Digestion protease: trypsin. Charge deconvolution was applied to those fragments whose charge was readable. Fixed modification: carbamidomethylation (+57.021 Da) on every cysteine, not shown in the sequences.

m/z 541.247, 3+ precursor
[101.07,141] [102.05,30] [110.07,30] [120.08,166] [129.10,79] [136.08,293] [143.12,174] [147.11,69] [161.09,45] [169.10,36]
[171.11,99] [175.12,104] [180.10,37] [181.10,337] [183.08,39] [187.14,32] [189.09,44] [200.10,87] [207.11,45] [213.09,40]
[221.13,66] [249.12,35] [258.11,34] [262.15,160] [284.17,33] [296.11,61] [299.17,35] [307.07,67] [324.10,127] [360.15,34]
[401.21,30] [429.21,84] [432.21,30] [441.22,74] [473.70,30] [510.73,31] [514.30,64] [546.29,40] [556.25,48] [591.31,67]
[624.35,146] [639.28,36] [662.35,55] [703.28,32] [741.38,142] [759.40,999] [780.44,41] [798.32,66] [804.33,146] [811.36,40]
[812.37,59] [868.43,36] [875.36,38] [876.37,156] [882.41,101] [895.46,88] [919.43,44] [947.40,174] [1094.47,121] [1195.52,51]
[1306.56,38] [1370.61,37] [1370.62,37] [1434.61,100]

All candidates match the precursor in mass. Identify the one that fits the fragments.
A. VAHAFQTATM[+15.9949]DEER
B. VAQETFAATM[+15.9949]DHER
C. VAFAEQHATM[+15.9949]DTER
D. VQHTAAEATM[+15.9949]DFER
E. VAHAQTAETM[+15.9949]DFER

Answer B: VAQETFAATM[+15.9949]DHER. How many b and y ions does each candidate match? 2 for A, 9 for B, 2 for C, 1 for D and 2 for E.

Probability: 0.99
Fragment assignments:
mz,ion
101.07,imm(Q)
102.05,imm(E)
110.07,imm(H)
120.08,imm(F)
143.12,a2
171.11,b2
175.12,y1
299.17,b3
441.22,y3
473.70,y8++
556.25,y4
639.28,y5-CH4SO
703.28,y5
804.33,y6
811.36,precursor++
875.36,y7
882.41,y8-CH4SO